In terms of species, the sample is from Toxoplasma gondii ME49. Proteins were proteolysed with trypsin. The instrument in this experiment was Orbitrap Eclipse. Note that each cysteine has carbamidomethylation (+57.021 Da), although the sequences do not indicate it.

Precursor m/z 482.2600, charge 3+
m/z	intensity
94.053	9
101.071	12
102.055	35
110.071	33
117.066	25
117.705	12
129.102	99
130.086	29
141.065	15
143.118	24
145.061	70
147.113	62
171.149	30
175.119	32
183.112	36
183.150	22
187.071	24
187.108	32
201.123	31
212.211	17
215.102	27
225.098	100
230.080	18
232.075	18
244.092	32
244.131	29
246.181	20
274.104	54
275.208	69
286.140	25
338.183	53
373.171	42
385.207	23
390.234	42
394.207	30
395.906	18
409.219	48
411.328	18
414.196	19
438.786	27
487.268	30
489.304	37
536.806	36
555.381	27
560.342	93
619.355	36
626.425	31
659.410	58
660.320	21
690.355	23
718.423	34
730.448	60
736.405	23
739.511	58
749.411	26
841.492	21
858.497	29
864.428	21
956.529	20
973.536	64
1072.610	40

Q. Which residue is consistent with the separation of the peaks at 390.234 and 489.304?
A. Difference 99.070, in line with valine (V) (residue mass 99.068).

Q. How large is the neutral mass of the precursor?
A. Mass (neutral) 1443.758 Da, computed as (m/z − 1.00728) × 3.

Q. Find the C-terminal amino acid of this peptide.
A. K (lysine).

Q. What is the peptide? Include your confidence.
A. SGEVVDQAVAVDKK - firm, 99%

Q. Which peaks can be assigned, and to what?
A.
ion	m/z
imm. Q	101.071
imm. E	102.055
a2	117.066
y1-H2O	129.102
y1-NH3	130.086
b2	145.061
y1	147.113
int(GE)	187.071
y3-NH3²⁺	187.108
int(VD)	215.102
int(DQ)	244.092
int(DK)	244.131
b3	274.104
y2	275.208
int(GEV)	286.140
b4	373.171
int(GEVV)	385.207
y3	390.234
int(VDQA)	414.196
y9²⁺	487.268
y4	489.304
y10²⁺	536.806
y5	560.342
y6	659.410
y7	730.448
y8	858.497
y9	973.536
y10	1072.610

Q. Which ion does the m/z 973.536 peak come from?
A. mz=973.536; ion=y9; description=the last 9 residues (DQAVAVDKK), charge 1+

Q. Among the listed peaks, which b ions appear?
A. b2, b3 and b4.